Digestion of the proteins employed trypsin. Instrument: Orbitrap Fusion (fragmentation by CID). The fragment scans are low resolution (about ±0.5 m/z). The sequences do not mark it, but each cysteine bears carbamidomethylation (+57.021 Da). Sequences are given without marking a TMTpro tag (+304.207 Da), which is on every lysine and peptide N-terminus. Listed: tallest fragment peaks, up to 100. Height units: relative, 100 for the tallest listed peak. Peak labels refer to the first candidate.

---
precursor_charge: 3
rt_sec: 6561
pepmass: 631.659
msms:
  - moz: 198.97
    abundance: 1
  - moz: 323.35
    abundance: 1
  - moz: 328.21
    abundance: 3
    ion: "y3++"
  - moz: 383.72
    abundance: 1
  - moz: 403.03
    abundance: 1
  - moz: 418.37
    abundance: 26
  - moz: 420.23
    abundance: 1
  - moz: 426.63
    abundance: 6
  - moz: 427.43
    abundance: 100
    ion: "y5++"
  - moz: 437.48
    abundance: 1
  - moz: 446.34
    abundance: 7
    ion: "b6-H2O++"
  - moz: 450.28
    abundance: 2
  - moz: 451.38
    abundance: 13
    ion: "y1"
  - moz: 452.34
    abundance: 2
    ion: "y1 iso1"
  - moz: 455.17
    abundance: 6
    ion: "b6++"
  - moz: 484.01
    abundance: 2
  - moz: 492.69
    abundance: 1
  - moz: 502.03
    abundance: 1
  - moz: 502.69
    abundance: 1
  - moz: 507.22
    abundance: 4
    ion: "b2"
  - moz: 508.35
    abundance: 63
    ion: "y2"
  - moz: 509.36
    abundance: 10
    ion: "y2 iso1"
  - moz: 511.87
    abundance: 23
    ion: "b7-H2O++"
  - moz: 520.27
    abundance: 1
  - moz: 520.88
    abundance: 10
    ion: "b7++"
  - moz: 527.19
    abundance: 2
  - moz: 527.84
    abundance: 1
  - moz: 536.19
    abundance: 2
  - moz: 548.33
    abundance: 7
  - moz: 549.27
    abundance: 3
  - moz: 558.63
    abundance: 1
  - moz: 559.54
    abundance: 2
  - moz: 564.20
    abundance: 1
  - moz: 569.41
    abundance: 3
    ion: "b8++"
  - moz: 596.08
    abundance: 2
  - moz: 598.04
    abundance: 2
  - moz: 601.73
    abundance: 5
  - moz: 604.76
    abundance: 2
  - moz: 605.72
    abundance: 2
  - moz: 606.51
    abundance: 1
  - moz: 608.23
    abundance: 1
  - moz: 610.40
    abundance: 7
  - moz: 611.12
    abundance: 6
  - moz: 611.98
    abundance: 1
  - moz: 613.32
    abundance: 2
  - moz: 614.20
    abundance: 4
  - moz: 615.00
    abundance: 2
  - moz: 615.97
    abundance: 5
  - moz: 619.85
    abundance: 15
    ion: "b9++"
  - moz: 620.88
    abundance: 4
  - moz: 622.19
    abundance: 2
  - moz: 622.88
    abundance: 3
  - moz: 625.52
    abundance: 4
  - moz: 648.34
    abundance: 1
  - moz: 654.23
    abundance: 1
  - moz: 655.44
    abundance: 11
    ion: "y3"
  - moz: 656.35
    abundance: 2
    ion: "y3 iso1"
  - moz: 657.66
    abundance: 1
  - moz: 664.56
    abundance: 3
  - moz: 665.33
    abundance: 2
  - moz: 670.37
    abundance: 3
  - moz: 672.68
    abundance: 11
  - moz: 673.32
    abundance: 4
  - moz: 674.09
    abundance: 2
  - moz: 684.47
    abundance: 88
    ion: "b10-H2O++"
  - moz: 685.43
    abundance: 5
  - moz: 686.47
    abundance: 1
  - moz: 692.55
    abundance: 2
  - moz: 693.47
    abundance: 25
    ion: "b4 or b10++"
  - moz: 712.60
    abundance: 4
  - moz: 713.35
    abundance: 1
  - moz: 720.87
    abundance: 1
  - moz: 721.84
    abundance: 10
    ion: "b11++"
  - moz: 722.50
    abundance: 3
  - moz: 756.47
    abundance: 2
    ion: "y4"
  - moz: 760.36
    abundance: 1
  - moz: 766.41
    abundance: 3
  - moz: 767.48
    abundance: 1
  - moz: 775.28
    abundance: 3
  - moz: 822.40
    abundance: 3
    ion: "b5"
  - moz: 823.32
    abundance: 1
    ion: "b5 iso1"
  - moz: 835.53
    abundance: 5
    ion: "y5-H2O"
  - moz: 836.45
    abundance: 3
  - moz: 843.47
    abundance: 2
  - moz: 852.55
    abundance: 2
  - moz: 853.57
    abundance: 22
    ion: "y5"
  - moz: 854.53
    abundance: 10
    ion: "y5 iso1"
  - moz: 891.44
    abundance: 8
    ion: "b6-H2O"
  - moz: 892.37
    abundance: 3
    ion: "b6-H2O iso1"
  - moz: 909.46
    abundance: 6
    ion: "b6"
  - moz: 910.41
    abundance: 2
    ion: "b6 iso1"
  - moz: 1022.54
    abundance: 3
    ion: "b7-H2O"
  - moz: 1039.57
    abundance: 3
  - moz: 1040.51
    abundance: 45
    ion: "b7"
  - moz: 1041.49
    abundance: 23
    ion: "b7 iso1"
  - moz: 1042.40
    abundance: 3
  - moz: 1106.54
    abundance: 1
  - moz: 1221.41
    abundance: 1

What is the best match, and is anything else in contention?
SDEGESMPTFGK
How sure: confident, 99%

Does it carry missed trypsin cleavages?
No, none.